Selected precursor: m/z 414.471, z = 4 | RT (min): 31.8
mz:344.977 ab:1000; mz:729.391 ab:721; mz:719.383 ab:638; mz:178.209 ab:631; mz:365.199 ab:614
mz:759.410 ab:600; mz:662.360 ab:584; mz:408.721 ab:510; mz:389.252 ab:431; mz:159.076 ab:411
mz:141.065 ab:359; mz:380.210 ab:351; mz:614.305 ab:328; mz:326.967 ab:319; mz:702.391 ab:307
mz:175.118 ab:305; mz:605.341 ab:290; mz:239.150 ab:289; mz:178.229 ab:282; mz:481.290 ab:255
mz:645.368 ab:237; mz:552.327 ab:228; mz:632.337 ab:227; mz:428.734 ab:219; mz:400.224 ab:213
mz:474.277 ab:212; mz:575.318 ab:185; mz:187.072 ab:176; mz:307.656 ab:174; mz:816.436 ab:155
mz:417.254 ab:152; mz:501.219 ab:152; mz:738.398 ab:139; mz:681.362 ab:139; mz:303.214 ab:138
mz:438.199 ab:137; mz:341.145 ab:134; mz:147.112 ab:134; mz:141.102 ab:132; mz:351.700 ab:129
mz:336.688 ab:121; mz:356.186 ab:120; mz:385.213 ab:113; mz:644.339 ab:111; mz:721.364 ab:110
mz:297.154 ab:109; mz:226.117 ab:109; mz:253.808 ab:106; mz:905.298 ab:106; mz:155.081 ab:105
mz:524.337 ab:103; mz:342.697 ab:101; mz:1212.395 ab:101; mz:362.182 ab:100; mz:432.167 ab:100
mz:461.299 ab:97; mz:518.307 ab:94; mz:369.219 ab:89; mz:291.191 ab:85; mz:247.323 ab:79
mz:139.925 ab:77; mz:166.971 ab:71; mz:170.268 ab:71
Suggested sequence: VRPQAEGTPGSTGK[GG]R, probability 0.99
Matched intensity: 29% | Bond coverage: 11 of 14 | Observed mass: 1653.855 Da | Residues whose order the peaks leave open: V1-Q4
Ion assignments: y1+ (175.118) | b2-NH3+ (239.150) | internal PQA (297.154) | y2-NH3+ (400.224) | y7++ (408.721) | y2+ (417.254) | y3+ (474.277) | b4+ (481.290) | b5+ (552.327) | y4+ (575.318) | y5-H2O+ (644.339) | y5+ (662.360) | b6+ (681.362) | y6+ (719.383) | b7-NH3+ (721.364) | b7+ (738.398) | y7+ (816.436)

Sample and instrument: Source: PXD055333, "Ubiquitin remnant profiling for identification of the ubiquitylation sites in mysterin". Organism: Homo sapiens. Experimental condition: strain: HEK293T; material: cells; genotype: mysterin RING finger mutant (H4014N) overexpression; extract: K-ε-GG ubiquitin remnant peptide enrichment. Peptides were produced with trypsin as the protease. Note that the data were acquired on Orbitrap Fusion Lumos with HCD fragmentation.